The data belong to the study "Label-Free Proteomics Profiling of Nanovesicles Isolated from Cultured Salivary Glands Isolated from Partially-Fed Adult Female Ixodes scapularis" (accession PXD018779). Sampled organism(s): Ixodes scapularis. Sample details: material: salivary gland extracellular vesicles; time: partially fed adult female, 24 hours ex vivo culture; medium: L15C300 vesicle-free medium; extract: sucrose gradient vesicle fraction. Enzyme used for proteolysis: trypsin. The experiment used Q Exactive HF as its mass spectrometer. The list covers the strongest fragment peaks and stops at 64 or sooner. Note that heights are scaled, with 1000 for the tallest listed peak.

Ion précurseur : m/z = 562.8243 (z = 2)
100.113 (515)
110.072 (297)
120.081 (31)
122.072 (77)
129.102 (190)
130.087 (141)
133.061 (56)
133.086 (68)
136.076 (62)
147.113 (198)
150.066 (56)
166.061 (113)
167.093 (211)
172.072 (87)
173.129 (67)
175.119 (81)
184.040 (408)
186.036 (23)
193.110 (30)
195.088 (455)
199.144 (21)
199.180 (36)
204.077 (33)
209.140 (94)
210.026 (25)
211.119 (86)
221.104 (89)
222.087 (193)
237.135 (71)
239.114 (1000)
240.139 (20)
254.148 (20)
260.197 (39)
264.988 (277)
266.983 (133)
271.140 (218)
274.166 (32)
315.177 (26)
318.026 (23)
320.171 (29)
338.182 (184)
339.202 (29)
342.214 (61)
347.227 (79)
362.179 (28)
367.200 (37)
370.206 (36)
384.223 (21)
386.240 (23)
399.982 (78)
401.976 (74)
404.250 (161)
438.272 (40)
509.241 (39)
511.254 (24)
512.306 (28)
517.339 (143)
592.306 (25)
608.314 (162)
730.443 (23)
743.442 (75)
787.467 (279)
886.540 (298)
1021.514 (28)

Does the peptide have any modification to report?
No, none to report.

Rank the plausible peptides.
THVGNVLGSIK
Probability correct: 99%

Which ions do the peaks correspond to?
147.113 y(1), 260.197 y(2), 347.227 y(3), 404.250 y(4), 517.339 y(5), 730.443 y(7), 787.467 y(8), 886.540 y(9), 512.306 y(10)^2, 239.114 b(2), 338.182 b(3), 509.241 b(5), 608.314 b(6), 129.102 y(1)-H2O, 130.087 y(1)-NH3, 386.240 y(4)-H2O, 221.104 b(2)-H2O, 320.171 b(3)-H2O, 211.119 a(2), 172.072 internal-GN, 209.140 internal-HV-CO, 237.135 internal-HV, 271.140 internal-VGN, 370.206 internal-VGNV, 384.223 internal-GNVL, 110.072 Imm-H